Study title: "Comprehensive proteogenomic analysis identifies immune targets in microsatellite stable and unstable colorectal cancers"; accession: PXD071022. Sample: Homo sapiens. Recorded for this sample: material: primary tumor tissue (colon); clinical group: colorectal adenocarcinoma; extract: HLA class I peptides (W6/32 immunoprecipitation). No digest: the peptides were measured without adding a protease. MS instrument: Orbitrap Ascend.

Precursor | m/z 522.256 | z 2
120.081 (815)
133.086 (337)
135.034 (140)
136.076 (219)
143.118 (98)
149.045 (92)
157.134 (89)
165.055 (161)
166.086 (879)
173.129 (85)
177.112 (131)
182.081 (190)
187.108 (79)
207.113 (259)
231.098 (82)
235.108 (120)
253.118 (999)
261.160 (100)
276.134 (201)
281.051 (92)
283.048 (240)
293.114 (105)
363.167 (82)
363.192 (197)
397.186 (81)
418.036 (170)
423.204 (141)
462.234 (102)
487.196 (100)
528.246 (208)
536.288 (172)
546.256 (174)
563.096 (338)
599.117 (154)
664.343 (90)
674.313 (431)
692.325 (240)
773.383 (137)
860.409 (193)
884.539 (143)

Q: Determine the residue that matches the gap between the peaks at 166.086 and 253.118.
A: The distance between the peaks is 87.032, which fits the residue mass of serine (S), 87.032.

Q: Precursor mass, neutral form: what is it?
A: Mass (neutral) 1042.497 Da, computed as (m/z − 1.00728) × 2.

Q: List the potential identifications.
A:
1) QSFVTEVSF 0.99

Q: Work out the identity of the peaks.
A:
120.081: immonium F
166.086: y1
187.108: internal VS
231.098: internal TE
235.108: y2-18
253.118: y2
363.167: b3
462.234: b4
546.256: b5-17
674.313: b6-18
692.325: b6
773.383: b7-18
860.409: b8-18

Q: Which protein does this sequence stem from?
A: Protein salvador homolog 1 (SAV1, Q9H4B6), residues 114 to 122.

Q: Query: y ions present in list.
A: y1 and y2.

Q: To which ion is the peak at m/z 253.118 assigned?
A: m/z 253.118: y2, the last 2 residues (SF), charge 1+.

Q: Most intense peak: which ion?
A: m/z 253.118 represents y2, namely the last 2 residues (SF), charge 1+.